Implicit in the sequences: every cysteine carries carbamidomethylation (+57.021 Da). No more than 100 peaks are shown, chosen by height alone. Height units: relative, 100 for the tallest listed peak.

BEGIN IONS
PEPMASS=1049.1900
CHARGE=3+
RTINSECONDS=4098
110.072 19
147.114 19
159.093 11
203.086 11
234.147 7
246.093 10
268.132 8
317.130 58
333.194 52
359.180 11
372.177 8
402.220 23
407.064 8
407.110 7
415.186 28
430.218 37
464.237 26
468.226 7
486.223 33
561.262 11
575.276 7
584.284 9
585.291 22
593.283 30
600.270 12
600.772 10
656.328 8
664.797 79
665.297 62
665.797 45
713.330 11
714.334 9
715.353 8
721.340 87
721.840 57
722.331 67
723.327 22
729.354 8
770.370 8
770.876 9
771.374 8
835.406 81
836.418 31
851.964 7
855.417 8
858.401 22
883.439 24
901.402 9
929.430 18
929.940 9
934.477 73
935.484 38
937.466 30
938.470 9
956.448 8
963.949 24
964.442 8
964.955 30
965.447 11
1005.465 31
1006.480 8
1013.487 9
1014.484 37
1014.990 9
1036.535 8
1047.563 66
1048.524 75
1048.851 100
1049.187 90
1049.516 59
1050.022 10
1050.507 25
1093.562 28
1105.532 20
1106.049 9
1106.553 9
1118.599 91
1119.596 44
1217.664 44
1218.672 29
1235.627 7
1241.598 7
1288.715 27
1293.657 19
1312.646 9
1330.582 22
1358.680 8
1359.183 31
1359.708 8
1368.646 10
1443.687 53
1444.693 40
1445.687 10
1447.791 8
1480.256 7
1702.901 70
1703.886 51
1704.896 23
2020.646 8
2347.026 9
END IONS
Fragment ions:
110.072 imm H
147.114 y1
159.093 imm W
203.086 b2
317.130 b3
333.194 y2
359.180 internal-NLM
372.177 internal-LEE
402.220 a4
415.186 internal-PSTE
430.218 b4
464.237 y3
486.223 internal-PSTEA
561.262 b5
575.276 y4-H2O
585.291 internal-PSTEAV
593.283 y4
600.270 b6-H2O
713.330 b13-H2O 2+
722.331 y5
770.876 b14 2+
771.374 b14 2+ 13C
835.406 y6
929.430 b17 2+
929.940 b17 2+ 13C
934.477 y7
935.484 y7 13C
956.448 b18-NH3 2+
964.955 b18 2+
1014.484 b19 2+
1014.990 b19 2+ 13C
1047.563 y8
1049.187 parent 3+
1049.516 parent 3+ 13C
1118.599 y9
1119.596 y9 13C
1217.664 y10
1218.672 y10 13C
1288.715 y11
1330.582 b12
1358.680 y24 2+
1443.687 b13
1444.693 b13 13C
1445.687 b13 13C2
1702.901 y15
Interpretation: MANLMGIEFHGELPSTEAVALVLEEMWK
Confidence: secure
PTMs: none
Formula: C141H221N33O42S3
Theoretical neutral mass: 3144.5334 Da
Share of listed intensity explained: 56%
Backbone bonds with an ion: 18 of 27
Precursor neutral mass: 3144.548 Da

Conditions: The specimen is from Homo sapiens. Digestion of the proteins employed trypsin. Fragmentation was done with HCD.